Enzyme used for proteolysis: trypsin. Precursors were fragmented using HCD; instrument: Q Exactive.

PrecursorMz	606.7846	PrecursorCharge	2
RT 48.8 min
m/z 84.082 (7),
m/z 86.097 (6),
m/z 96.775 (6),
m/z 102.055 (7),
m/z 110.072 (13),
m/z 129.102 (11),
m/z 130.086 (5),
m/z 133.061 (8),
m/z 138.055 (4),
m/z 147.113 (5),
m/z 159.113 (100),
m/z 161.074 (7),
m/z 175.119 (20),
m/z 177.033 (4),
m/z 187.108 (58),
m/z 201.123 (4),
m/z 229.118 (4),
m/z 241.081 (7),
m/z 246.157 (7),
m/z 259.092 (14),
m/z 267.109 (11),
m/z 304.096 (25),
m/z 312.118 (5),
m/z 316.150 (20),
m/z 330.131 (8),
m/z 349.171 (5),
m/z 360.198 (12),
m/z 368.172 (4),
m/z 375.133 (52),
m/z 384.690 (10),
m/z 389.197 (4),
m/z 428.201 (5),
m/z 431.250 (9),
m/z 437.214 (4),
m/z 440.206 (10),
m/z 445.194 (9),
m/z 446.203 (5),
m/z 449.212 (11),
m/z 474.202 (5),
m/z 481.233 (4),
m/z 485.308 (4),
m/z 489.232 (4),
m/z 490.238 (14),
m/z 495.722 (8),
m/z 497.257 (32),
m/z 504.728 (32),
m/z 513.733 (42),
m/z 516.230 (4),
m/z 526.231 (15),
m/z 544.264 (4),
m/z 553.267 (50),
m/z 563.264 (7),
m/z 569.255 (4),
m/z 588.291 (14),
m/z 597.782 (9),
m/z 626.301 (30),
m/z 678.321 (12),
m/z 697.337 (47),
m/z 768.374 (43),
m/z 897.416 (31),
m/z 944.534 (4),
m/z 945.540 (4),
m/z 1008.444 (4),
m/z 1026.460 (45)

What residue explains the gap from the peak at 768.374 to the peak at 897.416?
A gap of 129.042 fits glutamate (E), residue mass 129.043.

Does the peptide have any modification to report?
Negative.

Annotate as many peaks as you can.
86.097: immonium L/I, 102.055: immonium E, 110.072: immonium H, 175.119: y1, 201.123: b2, 246.157: y2, 316.150: b3, 349.171: y6++, 360.198: y3, 384.690: y7++, 440.206: y8-H2O++, 445.194: b4, 446.203: b4 M+1, 449.212: y8++, 497.257: y4, 516.230: b5, 563.264: y10++, 569.255: b6-H2O, 597.782: prec-H2O++, 626.301: y5, 697.337: y6, 768.374: y7, 897.416: y8

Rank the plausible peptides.
- SLDEAAEHNAR | almost certain

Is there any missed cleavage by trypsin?
No, none.

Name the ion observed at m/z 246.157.
It is y2 at m/z 246.157: the last 2 residues (AR), charge 1+.

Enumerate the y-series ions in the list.
y1, y2, y3, y4, y5, y6, y7, y8 and y10.

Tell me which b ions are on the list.
b2, b3, b4 and b5.